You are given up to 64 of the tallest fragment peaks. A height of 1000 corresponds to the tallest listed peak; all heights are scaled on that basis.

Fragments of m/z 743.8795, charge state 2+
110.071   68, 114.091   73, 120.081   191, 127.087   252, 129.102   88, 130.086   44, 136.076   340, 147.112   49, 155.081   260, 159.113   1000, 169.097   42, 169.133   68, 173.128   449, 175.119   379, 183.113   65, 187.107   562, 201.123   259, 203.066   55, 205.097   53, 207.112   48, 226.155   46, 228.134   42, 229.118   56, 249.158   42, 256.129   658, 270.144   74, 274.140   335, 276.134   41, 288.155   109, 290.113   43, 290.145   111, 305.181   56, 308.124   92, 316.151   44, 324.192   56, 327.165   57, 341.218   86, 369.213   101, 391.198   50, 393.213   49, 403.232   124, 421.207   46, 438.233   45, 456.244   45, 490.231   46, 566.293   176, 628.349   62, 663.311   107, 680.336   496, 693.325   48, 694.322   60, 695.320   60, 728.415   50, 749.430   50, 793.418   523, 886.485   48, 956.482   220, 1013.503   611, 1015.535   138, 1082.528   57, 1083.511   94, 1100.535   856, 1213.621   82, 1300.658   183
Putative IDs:
  SVSLSGYINYLDR 0.99
PTMs: none
Elemental formula: C66H103N17O22
Precursor mass error: -1.3 ppm
Backbone bonds with an ion: 11 of 12
Source protein: WD repeat-containing protein 1 (WDR1, O75083)
Location: 294-306
Peaks accounted for:
  175.12 y1
  290.15 y2
  403.23 y3
  566.29 y4
  680.34 y5
  793.42 y6
  956.48 y7
  1013.50 y8
  1100.54 y9
  1213.62 y10
  1300.66 y11
  187.11 b2
  274.14 b3
  663.31 y5-NH3
  1082.53 y9-H2O
  1083.51 y9-NH3
  169.10 b2-H2O
  256.13 b3-H2O
  369.21 b4-H2O
  456.24 b5-H2O
  159.11 a2
  173.13 int. SL-CO
  183.11 int. SL-H2O
  201.12 int. SL
  228.13 int. IN
  229.12 int. LD
  270.14 int. SLS-H2O
  288.16 int. SLS
  290.11 int. SGY-H2O
  308.12 int. SGY
  391.20 int. YIN
  421.21 int. LSGY
  136.08 Imm-Y

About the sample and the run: Sample species: Homo sapiens. Method used for fragmentation: HCD.